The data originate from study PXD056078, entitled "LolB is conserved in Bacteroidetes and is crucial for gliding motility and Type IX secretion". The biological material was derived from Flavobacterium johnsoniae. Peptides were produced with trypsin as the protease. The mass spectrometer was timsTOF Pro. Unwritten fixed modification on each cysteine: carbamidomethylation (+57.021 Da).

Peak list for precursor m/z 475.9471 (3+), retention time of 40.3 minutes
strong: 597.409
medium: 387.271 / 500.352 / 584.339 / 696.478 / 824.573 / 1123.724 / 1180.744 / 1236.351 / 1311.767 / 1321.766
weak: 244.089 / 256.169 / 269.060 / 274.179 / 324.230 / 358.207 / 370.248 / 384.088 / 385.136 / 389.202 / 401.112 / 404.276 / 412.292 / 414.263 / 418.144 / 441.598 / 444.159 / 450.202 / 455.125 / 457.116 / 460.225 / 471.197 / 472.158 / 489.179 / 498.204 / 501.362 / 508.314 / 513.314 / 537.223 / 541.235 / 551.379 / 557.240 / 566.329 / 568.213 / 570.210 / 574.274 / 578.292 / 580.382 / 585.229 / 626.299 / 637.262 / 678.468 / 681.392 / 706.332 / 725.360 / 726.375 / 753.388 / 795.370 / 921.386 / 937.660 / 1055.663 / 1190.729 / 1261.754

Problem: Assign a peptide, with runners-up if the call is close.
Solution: NMGDAIKVPIIVR (almost certain)

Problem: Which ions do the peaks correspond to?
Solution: {"int(PII)": 324.230, "y3-NH3": 370.248, "y3": 387.271, "b4-NH3": 401.112, "y7-NH3++": 404.276, "int(AIKV)": 412.292, "b4": 418.144, "b5-NH3": 472.158, "b5": 489.179, "y4": 500.352, "y5-NH3": 580.382, "b6-NH3": 585.229, "y5": 597.409, "y6": 696.478, "y7": 824.573, "y8": 937.660, "y10": 1123.724, "y11": 1180.744, "y12": 1311.767}